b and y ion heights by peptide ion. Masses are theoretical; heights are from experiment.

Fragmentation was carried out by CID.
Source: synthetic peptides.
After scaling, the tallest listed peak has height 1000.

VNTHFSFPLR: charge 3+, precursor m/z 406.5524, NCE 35
175.1190,50 y1
193.1315,180 y3++
214.1186,130 b2
226.6162,20 b4++
266.6657,50 y4++
288.2030,120 y2
300.1505,50 b5++
310.1818,10 y5++
315.1663,20 b3
343.6665,40 b6++
383.7159,230 y6++
385.2558,770 y3
417.2007,80 b7++
452.2252,90 b4
465.7271,30 b8++
502.7693,1000 y8++
522.2691,20 b9++
532.3242,120 y4
559.7907,860 y9++
599.2936,20 b5
619.3562,70 y5
686.3256,60 b6
766.4246,30 y6
833.3940,30 b7

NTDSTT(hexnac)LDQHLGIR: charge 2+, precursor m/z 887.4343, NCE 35
288.2030,30 y2
331.1248,30 b3
345.2245,290 y3
418.1569,70 b4
458.3085,240 y4
519.2045,40 b5
595.3674,310 y5
628.3357,60 y9++
658.7837,200 b10++
678.8595,490 y10++
715.3257,160 b11++
722.3755,380 y11++
723.4260,1000 y6
743.8364,90 b12++
779.8890,170 y12++
800.3785,20 b13++
823.3316,840 b6
830.4128,160 y13++
838.4530,830 y7
951.5370,280 y8
1051.4426,70 b8
1316.5601,70 b10
1356.7118,40 y10
1429.6442,240 b11
1443.7438,30 y11
1486.6656,10 b12
1558.7708,10 y12
1599.7496,170 b13

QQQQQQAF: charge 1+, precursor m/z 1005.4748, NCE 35
385.1830,148 b3
493.2405,37 y4
513.2416,222 b4
621.2991,148 y5
641.3002,185 b5
749.3577,296 y6
769.3588,333 b6
840.3959,1000 b7

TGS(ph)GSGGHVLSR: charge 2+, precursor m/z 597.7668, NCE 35
175.1190,30 y1
262.1510,120 y2
326.0748,40 b3
363.2063,10 y7++
375.2350,270 y3
406.7223,30 y8++
435.2330,310 y9++
467.1949,70 b10++
470.1283,1000 b5
474.3035,150 y4
510.7109,40 b11++
518.7322,300 y10++
527.1497,80 b6
547.2429,10 y11++
611.3624,70 y5
668.3839,80 y6
721.2301,50 b8
725.4053,200 y7
812.4373,50 y8
820.2985,80 b9
869.4588,210 y9
933.3826,100 b10
1020.4146,10 b11

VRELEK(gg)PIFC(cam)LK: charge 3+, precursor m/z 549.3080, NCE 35
256.1768,30 b2
314.1767,10 b5++
385.2194,30 b3
389.2200,500 y6++
420.2275,40 y3
435.2456,930 b6++
483.7720,60 b7++
498.3035,140 b4
510.2890,290 y7++
540.3140,150 b8++
567.2960,280 y4
574.8102,10 y8++
613.8482,20 b9++
627.3461,310 b5
631.3523,20 y9++
680.3800,90 y5
693.8635,20 b10++
695.8736,10 y10++
750.4056,70 b11++
777.4327,1000 y6
869.4839,240 b6
1019.5707,10 y7

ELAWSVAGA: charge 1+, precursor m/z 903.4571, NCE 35
314.1711,30 b3
404.2140,60 y5
500.2504,110 b4
587.2824,180 b5
590.2933,230 y6
661.3304,210 y7
686.3508,740 b6
757.3879,1000 b7
774.4145,20 y8
814.4094,550 b8

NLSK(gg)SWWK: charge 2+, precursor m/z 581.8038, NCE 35
228.1343,210 b2
303.6554,10 y4++
315.1663,50 b3
333.1921,120 y2
468.2403,220 y6++
508.7511,10 b7++
519.2714,110 y3
524.7823,490 y7++
557.3042,90 b4
606.3035,270 y4
644.3362,30 b5
830.4155,60 b6
848.4413,250 y5
935.4734,1000 y6
1016.4948,130 b7

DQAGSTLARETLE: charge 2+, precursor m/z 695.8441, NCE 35
244.0928,83 b2
261.1445,119 y2
315.1299,60 b3
362.1922,36 y3
372.1514,24 b4
459.1834,36 b5
491.2348,71 y4
515.2516,24 b10++
538.7828,24 y10++
560.2311,36 b6
565.7755,226 b11++
574.3013,48 y11++
622.3175,1000 b12++
638.3306,71 y12++
647.3359,274 y5
673.3151,119 b7
718.3730,298 y6
744.3522,60 b8
831.4570,131 y7
900.4534,155 b9
932.5048,131 y8
1019.5367,71 y9
1029.4960,119 b10
1076.5582,155 y10
1130.5437,322 b11
1147.5953,155 y11
1243.6277,60 b12

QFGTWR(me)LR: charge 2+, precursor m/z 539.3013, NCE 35
175.1190,500 y1
276.1343,130 b2
288.2030,360 y2
322.7032,90 y4++
333.1557,40 b3
373.2270,770 y5++
395.7034,30 b6++
401.7378,590 y6++
434.2034,90 b4
452.2454,240 b7++
458.3198,170 y3
475.2720,380 y7++
620.2827,20 b5
644.3991,140 y4
745.4468,130 y5
790.3995,200 b6
802.4683,320 y6
903.4835,1000 b7
949.5366,50 y7

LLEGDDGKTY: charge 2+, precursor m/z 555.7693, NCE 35
182.0812,61 y1
227.1754,379 b2
283.1288,136 y2
356.2180,121 b3
411.2238,30 y3
413.2395,76 b4
442.6852,394 y8++
465.2324,61 b9++
468.2453,106 y4
499.2273,76 y9++
528.2664,182 b5
583.2722,121 y5
643.2933,61 b6
698.2991,91 y6
700.3148,30 b7
755.3206,470 y7
828.4098,182 b8
884.3632,1000 y8
929.4575,182 b9
997.4473,61 y9

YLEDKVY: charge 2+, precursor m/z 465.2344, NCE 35
182.0812,130 y1
277.1547,380 b2
281.1496,10 y2
374.6974,10 b6++
383.7027,20 y6++
406.1973,80 b3
409.2445,20 y3
521.2242,10 b4
524.2715,120 y4
649.3192,40 b5
653.3141,1000 y5
748.3876,260 b6
766.3981,70 y6

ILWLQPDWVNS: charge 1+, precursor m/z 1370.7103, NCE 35
413.2547,30 b3
505.2405,10 y4
526.3388,40 b4
654.3973,130 b5
717.3203,1000 y6
751.4501,20 b6
845.3788,180 y7
866.4771,50 b7
958.4629,100 y8
1052.5564,290 b8
1144.5422,250 y9
1151.6248,580 b9
1265.6677,230 b10

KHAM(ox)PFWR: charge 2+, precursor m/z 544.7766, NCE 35
266.1612,10 b2
480.7291,1000 y7++
605.3195,50 y4
752.3549,40 y5
823.3920,120 y6
960.4509,30 y7

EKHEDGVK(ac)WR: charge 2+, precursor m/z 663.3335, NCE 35
258.1448,40 b2
361.1983,70 y2
395.2037,20 b3
524.2463,60 b4
531.3038,150 y3
534.7647,1000 y8++
576.2776,10 b9++
598.8122,240 y9++
630.3722,70 y4
639.2733,290 b5
687.3937,500 y5
795.3632,50 b7
802.4206,270 y6
931.4632,320 y7
965.4687,20 b8
1068.5221,330 y8
1151.5480,30 b9